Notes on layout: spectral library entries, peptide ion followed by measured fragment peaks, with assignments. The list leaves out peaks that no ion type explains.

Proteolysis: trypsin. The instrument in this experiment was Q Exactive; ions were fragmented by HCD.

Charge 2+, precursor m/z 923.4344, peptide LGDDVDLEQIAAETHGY
```text
peak 136.076 I=14 (Y immonium)
peak 171.113 I=13 (b(2))
peak 195.088 I=6 (internal-HG)
peak 201.124 I=8 (internal-DL-CO)
peak 229.119 I=6 (internal-DL)
peak 239.115 I=8 (internal-TH)
peak 286.141 I=24 (b(3))
peak 288.084 I=10 (internal-GDD)
peak 328.187 I=7 (internal-VDL)
peak 330.131 I=12 (internal-DDV)
peak 376.163 I=31 (y(3))
peak 383.158 I=14 (b(4)-H2O)
peak 387.153 I=20 (internal-GDDV)
peak 401.168 I=51 (b(4))
peak 472.242 I=39 (a(5))
peak 477.211 I=35 (y(4))
peak 482.229 I=11 (b(5)-H2O)
peak 500.237 I=26 (b(5))
peak 588.245 I=10 (y(5)-H2O)
peak 597.253 I=14 (b(6)-H2O)
peak 606.255 I=27 (y(5))
peak 615.264 I=39 (b(6))
peak 677.292 I=59 (y(6))
peak 710.337 I=9 (b(7)-H2O)
peak 728.347 I=15 (b(7))
peak 748.329 I=100 (y(7))
peak 829.402 I=10 (a(8))
peak 839.383 I=12 (b(8)-H2O)
peak 857.391 I=12 (b(8))
peak 861.414 I=60 (y(8))
peak 914.926 I=8 (precursor-NH3++)
peak 971.470 I=12 (y(9)-H2O)
peak 972.449 I=28 (y(9)-NH3)
peak 985.451 I=28 (b(9))
peak 989.472 I=43 (y(9))
peak 1080.522 I=9 (b(10)-H2O)
peak 1098.535 I=17 (b(10))
peak 1100.508 I=14 (y(10)-H2O)
peak 1118.516 I=68 (y(10))
peak 1231.600 I=45 (y(11))
peak 1328.611 I=7 (y(12)-H2O)
peak 1329.608 I=9 (y(12)-NH3)
peak 1346.630 I=97 (y(12))
peak 1445.696 I=13 (y(13))
peak 1560.730 I=8 (y(14))
```
Confidence: secure

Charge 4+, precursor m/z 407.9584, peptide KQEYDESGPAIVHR
```text
peak 127.087 I=14 (internal-GP-CO)
peak 136.076 I=93 (Y immonium)
peak 141.103 I=11 (internal-PA-CO)
peak 155.082 I=19 (internal-GP)
peak 169.098 I=21 (internal-PA)
peak 175.120 I=50 (y(1))
peak 199.072 I=21 (internal-ES-H2O)
peak 217.083 I=9 (internal-ES)
peak 226.120 I=16 (internal-GPA)
peak 231.480 I=16 (y(6)+++)
peak 239.151 I=8 (b(2)-H2O)
peak 240.135 I=10 (b(2)-NH3)
peak 242.115 I=10 (internal-SGP)
peak 245.078 I=19 (internal-DE)
peak 257.162 I=12 (b(2))
peak 279.099 I=14 (internal-YD)
peak 298.189 I=7 (y(5)++)
peak 312.179 I=42 (y(2))
peak 313.152 I=12 (internal-SGPA)
peak 346.715 I=98 (y(6)++)
peak 368.195 I=13 (b(3)-H2O)
peak 369.178 I=7 (b(3)-NH3)
peak 375.226 I=60 (y(7)++)
peak 386.205 I=38 (b(3))
peak 411.248 I=100 (y(3))
peak 418.743 I=40 (y(8)++)
peak 474.259 I=20 (y(9)-H2O++)
peak 524.333 I=68 (y(4))
peak 531.260 I=7 (b(4)-H2O)
peak 549.268 I=20 (b(4))
peak 595.370 I=53 (y(5))
peak 664.297 I=54 (b(5))
peak 692.424 I=20 (y(6))
peak 749.446 I=10 (y(7))
peak 793.340 I=14 (b(6))
```
Confidence: secure